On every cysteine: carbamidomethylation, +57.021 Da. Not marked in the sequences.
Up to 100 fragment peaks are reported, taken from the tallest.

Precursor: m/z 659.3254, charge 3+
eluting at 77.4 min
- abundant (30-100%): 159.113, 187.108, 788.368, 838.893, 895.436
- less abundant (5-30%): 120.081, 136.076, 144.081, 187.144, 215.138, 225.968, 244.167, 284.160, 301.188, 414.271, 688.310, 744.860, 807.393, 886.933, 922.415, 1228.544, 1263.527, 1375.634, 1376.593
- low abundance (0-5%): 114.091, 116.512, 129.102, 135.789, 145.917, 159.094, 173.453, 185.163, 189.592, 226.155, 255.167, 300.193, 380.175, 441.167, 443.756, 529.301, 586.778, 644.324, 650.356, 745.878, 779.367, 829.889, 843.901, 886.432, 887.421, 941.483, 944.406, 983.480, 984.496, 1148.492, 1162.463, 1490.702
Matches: {"SVITSIFGNLDYDDIGPK with a sodium ion in place of a proton (+21.982 Da) (unlocalised)": "good, 90%"}
Protein match: Beta-type globin (SMAX5B_020227, A0A2U9CN82) | Residues: 10-27 | Protein's organism: Scophthalmus maximus | Measured neutral mass: 1974.954 Da
Ion assignments:
244.167,y2
301.188,y3
414.271,y4
529.301,y5
644.324,y6
807.393,y7
944.406,y8
1228.544,y11
1375.634,y12
688.310,y12(2+)
744.860,y13(2+)
788.368,y14(2+)
838.893,y15(2+)
895.436,y16(2+)
187.108,b2
300.193,b3
129.102,y1-H2O
226.155,y2-H2O
284.160,y3-NH3
779.367,y14-H2O(2+)
829.889,y15-H2O(2+)
886.432,y16-H2O(2+)
886.933,y16-NH3(2+)
159.113,a2
187.144,IT-CO internal
215.138,IT internal
120.081,imm(F)
136.076,imm(Y)

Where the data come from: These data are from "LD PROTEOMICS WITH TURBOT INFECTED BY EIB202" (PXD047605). Sample species: Scophthalmus maximus. Liver homogenised in sucrose buffer, lipid droplets purified by ultracentrifugation and washing, proteins extracted; 4D label-free LC-MS/MS on Q Exactive HF. Sample details: material: liver lipid droplets; time: 48 hours post-injection; treatment: PBS injection (control). Protease for the digest: trypsin. Instrument: Q Exactive HF; fragmentation: HCD.